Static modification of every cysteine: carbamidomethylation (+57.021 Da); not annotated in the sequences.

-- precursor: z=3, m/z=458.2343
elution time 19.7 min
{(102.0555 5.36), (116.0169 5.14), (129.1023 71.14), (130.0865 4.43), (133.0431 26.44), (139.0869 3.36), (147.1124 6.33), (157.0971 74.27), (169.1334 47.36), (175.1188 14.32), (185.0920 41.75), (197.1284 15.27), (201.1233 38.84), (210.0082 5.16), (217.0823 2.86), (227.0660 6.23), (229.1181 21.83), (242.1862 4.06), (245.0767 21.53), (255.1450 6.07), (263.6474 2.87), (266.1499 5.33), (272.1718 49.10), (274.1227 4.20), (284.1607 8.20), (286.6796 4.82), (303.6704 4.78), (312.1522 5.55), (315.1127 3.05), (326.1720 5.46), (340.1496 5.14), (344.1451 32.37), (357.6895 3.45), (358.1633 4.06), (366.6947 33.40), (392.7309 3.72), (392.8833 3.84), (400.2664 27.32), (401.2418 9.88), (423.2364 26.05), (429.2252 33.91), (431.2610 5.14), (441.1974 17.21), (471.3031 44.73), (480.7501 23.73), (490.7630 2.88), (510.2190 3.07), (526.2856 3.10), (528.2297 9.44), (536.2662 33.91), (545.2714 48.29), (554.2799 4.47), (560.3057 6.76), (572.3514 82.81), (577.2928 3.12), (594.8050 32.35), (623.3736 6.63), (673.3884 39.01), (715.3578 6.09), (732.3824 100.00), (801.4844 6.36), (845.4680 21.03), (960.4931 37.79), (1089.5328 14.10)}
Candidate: SPVEDICTAKPR
Estimated probability: 99%
Modified residues: only the fixed ones; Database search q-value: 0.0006; Source protein: Antithrombin-III (SERPINC1, A0A452RZB4); Location: 35-46; Precursor neutral mass: 1371.681 Da
Interpreted peaks: y6 at 732.3824 | y5 at 572.3514 | a2 at 157.0971 | y2 at 272.1718 | y9^2 at 545.2714 | internal-PV-CO at 169.1334 | y4 at 471.3031 | b2 at 185.0920 | internal-VE-CO at 201.1233 | y8 at 960.4931 | y11^3 at 429.2252 | y9-H2O^2 at 536.2662 | y6^2 at 366.6947 | internal-VED at 344.1451 | y10^2 at 594.8050 | y3 at 400.2664 | C(cam) immonium at 133.0431 | y7^2 at 423.2364 | y8^2 at 480.7501 | internal-VE at 229.1181 | internal-ED at 245.0767 | y7 at 845.4680 | internal-PVED at 441.1974 | internal-PV at 197.1284 | y1 at 175.1188 | y9 at 1089.5328 | b5 at 528.2297 | b3 at 284.1607 | internal-ED-H2O at 227.0660 | y6-NH3 at 715.3578 | y2-NH3 at 255.1450 | internal-PVE at 326.1720 | E immonium at 102.0555 | b3-H2O at 266.1499 | internal-EDI-H2O at 340.1496 | y5^2 at 286.6796 | internal-PVEDI at 554.2799 | internal-IC at 274.1227 | internal-EDI at 358.1633 | y6-H2O^2 at 357.6895 | b5-H2O at 510.2190 | internal-ED-CO at 217.0823

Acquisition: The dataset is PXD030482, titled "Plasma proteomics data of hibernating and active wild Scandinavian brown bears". Organism(s): Ursus arctos arctos. The sample: material: blood plasma (EDTA); extract: 50K MWCO filter permeate. The peptides result from digestion with trypsin. Fragment spectra were generated by HCD and measured on Q Exactive HF.